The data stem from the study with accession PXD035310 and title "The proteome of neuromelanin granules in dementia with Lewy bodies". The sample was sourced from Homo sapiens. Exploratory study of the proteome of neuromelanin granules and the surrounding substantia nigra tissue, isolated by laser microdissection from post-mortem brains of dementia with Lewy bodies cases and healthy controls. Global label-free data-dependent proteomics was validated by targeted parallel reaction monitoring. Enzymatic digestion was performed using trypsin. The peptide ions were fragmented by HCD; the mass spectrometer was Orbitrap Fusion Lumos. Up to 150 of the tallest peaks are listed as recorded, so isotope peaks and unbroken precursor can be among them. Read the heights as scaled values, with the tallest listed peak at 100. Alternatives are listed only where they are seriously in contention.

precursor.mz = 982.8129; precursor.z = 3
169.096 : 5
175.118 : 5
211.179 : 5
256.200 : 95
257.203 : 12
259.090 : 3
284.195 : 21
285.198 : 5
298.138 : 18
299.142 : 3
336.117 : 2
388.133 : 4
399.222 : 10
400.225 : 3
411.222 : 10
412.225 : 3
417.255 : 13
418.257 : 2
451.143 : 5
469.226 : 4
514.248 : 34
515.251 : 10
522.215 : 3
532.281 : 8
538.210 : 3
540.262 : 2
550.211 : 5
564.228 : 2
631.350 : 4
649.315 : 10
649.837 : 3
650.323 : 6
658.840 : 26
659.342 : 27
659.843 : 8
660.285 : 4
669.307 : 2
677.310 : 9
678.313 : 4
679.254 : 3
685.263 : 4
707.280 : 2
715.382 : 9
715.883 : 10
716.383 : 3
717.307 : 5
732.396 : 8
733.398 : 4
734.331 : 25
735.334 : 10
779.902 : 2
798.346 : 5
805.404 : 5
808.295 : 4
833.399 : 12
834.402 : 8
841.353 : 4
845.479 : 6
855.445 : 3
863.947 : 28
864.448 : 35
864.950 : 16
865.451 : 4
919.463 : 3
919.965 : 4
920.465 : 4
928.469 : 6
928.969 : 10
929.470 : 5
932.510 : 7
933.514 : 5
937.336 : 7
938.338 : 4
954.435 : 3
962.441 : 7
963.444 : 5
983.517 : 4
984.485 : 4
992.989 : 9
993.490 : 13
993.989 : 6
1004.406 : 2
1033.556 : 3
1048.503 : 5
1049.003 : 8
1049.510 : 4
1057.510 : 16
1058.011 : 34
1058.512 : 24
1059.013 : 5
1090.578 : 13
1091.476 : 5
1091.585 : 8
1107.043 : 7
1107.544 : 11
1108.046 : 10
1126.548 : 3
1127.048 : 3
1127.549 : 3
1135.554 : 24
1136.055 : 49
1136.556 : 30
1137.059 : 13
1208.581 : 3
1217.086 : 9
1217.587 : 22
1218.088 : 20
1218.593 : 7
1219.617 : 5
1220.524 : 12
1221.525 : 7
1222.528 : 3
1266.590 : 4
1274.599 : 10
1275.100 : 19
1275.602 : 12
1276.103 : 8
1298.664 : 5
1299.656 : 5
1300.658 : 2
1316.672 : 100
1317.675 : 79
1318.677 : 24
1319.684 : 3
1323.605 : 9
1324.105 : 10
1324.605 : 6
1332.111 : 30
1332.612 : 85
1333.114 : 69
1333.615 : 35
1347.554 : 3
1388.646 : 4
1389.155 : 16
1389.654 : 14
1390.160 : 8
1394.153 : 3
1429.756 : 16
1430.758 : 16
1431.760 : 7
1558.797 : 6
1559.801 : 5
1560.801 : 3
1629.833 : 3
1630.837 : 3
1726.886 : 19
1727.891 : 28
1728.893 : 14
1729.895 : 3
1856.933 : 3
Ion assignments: 175.118: y1+, 417.255: y3+, 532.281: y4+, 631.350: y5+, 732.396: y6+, 845.479: y7+, 932.510: y8+, 1033.556: y9+, 1090.578: y10+, 1219.617: y11+, 1316.672: y12+, 658.840: y12++, 1429.756: y13+, 715.382: y13++, 1558.797: y14+, 779.902: y14++, 1629.833: y15+, 1726.886: y16+, 863.947: y16++, 928.469: y17++, 992.989: y18++, 1057.510: y19++, 1107.043: y20++, 1135.554: y21++, 1217.086: y22++, 1274.599: y23++, 1332.111: y24++, 1388.646: y25++, 284.195: b2+, 399.222: b3+, 514.248: b4+, 677.310: b5+, 734.331: b6+, 833.399: b7+, 962.441: b8+, 1091.476: b9+, 1220.524: b10+, 1298.664: y12-H2O+, 649.837: y12-H2O++, 919.463: y17-H2O++, 1048.503: y19-H2O++, 1049.003: y19-NH3++, 1126.548: y21-H2O++, 1208.581: y22-NH3++, 1323.605: y24-NH3++, 256.200: a2+, 649.315: a5+, 805.404: a7+, 169.096: int(PA), 259.090: int(EE), 298.138: int(EPA), 336.117: int(DYG), 388.133: int(EEE), 411.222: int(PAEL), 451.143: int(DDYG), 469.226: int(ELPE), 257.203: a2+ isotope, 285.198: b2+ isotope, 299.142: int(EPA) isotope, 400.225: b3+ isotope, 412.225: int(PAEL) isotope, 418.257: y3+ isotope, 515.251: b4+ isotope, 650.323: a5+ isotope, 659.342: y12++ isotope, 659.843: y12++ 2nd isotope, 678.313: b5+ isotope, 715.883: y13++ isotope, 716.383: y13++ 2nd isotope, 733.398: y6+ isotope, 735.334: b6+ isotope, 834.402: b7+ isotope, 864.448: y16++ isotope, 864.950: y16++ 2nd isotope, 865.451: y16++ 3rd isotope, 919.965: y17-H2O++ isotope, 920.465: y17-H2O++ 2nd isotope, 928.969: y17++ isotope, 929.470: y17++ 2nd isotope, 933.514: y8+ isotope, 963.444: b8+ isotope, 993.490: y18++ isotope, 993.989: y18++ 2nd isotope, 1049.510: y19-NH3++ isotope, 1058.011: y19++ isotope, 1058.512: y19++ 2nd isotope, 1059.013: y19++ 3rd isotope, 1091.585: y10+ isotope, 1107.544: y20++ isotope, 1108.046: y20++ 2nd isotope, 1127.048: y21-H2O++ isotope, 1127.549: y21-H2O++ 2nd isotope, 1136.055: y21++ isotope, 1136.556: y21++ 2nd isotope, 1137.059: y21++ 3rd isotope, 1217.587: y22++ isotope, 1218.088: y22++ 2nd isotope, 1218.593: y22++ 3rd isotope, 1221.525: b10+ isotope, 1222.528: b10+ 2nd isotope, 1275.100: y23++ isotope, 1275.602: y23++ 2nd isotope, 1276.103: y23++ 3rd isotope, 1299.656: y12-H2O+ isotope, 1300.658: y12-H2O+ 2nd isotope, 1317.675: y12+ isotope, 1318.677: y12+ 2nd isotope, 1319.684: y12+ 3rd isotope, 1324.105: y24-NH3++ isotope, 1324.605: y24-NH3++ 2nd isotope, 1332.612: y24++ isotope, 1333.114: y24++ 2nd isotope, 1333.615: y24++ 3rd isotope, 1430.758: y13+ isotope, 1431.760: y13+ 2nd isotope, 1559.801: y14+ isotope, 1560.801: y14+ 2nd isotope, 1630.837: y15+ isotope, 1727.891: y16+ isotope, 1728.893: y16+ 2nd isotope, 1729.895: y16+ 3rd isotope
Likeliest peptide: (cam)-LIDDYGVEEEPAELPEGTSLTVDNKR
Estimated probability: 0.70
Could also be: other (confidence 0.30)
Neutral mass: 2945.417 Da